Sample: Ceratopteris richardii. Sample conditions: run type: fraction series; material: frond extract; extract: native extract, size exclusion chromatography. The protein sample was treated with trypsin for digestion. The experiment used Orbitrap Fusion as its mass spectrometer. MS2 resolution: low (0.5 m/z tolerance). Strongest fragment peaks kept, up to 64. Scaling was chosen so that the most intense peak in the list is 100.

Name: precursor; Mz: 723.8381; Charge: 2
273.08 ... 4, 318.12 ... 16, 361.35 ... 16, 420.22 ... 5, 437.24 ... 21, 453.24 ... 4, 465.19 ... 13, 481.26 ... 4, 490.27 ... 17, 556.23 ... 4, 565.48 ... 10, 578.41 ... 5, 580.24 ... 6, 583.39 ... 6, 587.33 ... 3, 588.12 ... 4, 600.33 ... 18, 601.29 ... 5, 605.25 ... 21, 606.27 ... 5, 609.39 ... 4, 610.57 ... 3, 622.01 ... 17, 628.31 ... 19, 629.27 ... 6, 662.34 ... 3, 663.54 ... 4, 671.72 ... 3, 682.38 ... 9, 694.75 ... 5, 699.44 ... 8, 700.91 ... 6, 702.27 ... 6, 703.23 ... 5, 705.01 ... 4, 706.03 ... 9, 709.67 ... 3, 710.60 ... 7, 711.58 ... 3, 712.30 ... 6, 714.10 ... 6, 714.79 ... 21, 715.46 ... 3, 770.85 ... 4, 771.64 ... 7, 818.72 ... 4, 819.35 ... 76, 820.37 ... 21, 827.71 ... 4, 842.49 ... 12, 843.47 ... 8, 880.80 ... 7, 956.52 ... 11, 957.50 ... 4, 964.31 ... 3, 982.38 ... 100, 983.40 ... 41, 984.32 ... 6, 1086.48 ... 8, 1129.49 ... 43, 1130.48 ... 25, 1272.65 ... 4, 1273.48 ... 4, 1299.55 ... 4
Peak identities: 982.38: y7, 819.35: y6, 1129.49: y8, 983.40: y7 iso1, 1130.48: y8 iso1, 714.79: parent-18^2, 605.25: y4, 820.37: y6 iso1, 437.24: a4, 628.31: b5, 600.33: a5, 490.27: y3, 622.01: y9^2, 318.12: b3, 465.19: b4, 842.49: b7, 565.48: y8^2, 699.44: a6, 1086.48: b9, 843.47: b7 iso1, 702.27: y5-18, 629.27: b5 iso1, 606.27: y4 iso1, 1299.55: y10, 1272.65: b10, 1273.48: b10 iso1, 964.31: y7-18, 587.33: y4-18
What it could be: {"FGLFYVDDEWR": 0.99}
Molecular formula: C70H91N15O19
Precursor error: +0.1 ppm
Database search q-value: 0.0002
Protein's organism: Ceratopteris richardii
Neutral mass: 1445.662 Da